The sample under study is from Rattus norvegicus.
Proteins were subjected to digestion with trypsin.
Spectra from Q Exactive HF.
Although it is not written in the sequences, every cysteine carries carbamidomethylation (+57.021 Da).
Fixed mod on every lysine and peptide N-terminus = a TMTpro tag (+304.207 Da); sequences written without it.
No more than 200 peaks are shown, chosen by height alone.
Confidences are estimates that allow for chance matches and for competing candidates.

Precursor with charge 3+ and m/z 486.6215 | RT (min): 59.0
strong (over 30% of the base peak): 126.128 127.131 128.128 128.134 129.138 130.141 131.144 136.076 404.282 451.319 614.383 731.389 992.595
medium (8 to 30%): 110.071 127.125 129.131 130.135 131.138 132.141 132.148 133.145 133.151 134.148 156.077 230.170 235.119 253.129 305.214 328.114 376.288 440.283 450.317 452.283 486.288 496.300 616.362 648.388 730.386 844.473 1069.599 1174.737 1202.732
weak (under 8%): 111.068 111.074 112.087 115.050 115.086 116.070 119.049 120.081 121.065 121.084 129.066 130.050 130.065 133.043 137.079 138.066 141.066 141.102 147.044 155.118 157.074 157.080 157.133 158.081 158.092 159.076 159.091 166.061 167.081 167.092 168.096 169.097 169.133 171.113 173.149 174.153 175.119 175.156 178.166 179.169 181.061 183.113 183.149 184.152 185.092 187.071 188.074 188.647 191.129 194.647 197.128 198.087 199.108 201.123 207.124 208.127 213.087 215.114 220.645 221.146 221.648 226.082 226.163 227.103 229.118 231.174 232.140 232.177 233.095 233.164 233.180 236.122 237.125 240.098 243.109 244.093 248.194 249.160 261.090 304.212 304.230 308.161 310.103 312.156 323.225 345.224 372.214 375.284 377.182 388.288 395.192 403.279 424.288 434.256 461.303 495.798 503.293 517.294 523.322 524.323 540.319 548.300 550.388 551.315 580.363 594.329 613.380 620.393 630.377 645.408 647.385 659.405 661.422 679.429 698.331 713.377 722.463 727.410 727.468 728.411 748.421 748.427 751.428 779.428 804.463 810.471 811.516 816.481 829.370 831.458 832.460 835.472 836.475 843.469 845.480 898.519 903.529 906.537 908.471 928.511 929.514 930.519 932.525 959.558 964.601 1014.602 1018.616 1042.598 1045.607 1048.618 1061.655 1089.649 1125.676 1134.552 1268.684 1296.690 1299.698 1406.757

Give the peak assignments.
126.13  reporter
127.13  reporter
127.13  reporter
128.13  reporter
128.13  reporter
129.13  reporter
129.14  reporter
130.14  reporter
130.14  reporter
131.14  reporter
131.14  reporter
132.14  reporter
132.15  reporter
133.15  reporter
133.15  reporter
134.15  reporter
136.08  imm Y
137.08  imm Y iso1
185.09  internal PD-CO
201.12  internal DI-CO
213.09  internal PD
226.16  y1^2
229.12  internal DI
305.21  tag ion
328.11  internal PDD
376.29  a1
404.28  b1
451.32  y1
614.38  y2
616.36  b3
713.38  b4-H2O
727.47  y3
731.39  b4
816.48  a5
844.47  b5
845.48  b5 iso1

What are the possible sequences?
VPDDIYK, 0.90

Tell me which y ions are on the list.
y1, y2 and y3.

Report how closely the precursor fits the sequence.
Expected m/z 486.6214; deviation +0.3 ppm.

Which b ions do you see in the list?
b1, b3, b4 and b5.